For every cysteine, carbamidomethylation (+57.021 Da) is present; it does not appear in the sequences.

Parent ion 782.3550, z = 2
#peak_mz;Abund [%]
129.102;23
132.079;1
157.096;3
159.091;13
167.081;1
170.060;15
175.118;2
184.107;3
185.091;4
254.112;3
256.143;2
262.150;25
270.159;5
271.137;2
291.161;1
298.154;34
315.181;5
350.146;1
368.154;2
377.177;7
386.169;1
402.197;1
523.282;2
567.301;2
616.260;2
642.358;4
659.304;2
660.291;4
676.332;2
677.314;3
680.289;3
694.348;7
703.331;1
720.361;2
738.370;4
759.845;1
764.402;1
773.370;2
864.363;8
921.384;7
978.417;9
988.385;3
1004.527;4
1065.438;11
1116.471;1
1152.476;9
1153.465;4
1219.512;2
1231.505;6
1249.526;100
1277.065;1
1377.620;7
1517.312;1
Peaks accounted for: 157.096 [int. PS-CO] | 159.091 [imm W] | 167.081 [int. PS-H2O] | 175.118 [y1] | 185.091 [int. PS] | 262.150 [y2] | 298.154 [b2-NH3] | 315.181 [b2] | 377.177 [y3] | 616.260 [y13-H2O++] | 680.289 [y6] | 864.363 [y8] | 921.384 [y9] | 978.417 [y10] | 1065.438 [y11] | 1152.476 [y12] | 1231.505 [y13-H2O] | 1249.526 [y13] | 1377.620 [y14]
Sequence: WKPSSGGPSTSDDSR
Assignment confidence: 0.99
Competing matches: none found
Chemical formula: C64H98N20O26 | Monoisotopic mass: 1562.6961 Da | Share of listed intensity explained: 69% | Cleavages seen: 11 of 14 | Measured neutral mass: 1562.695 Da | Residues the ladder does not order: P8-S9, T10-D12

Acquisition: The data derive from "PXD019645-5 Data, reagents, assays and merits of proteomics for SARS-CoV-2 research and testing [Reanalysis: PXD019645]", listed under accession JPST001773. Deep-scale proteomes of cell line models used in SARS-CoV-2 research (Calu-3, Caco-2, ACE2-transfected A549, Vero E6) and proteome changes upon viral infection of Vero E6 cells, reanalysed here. Digestion of the proteins employed trypsin. The mass spectrometer was Orbitrap Fusion Lumos.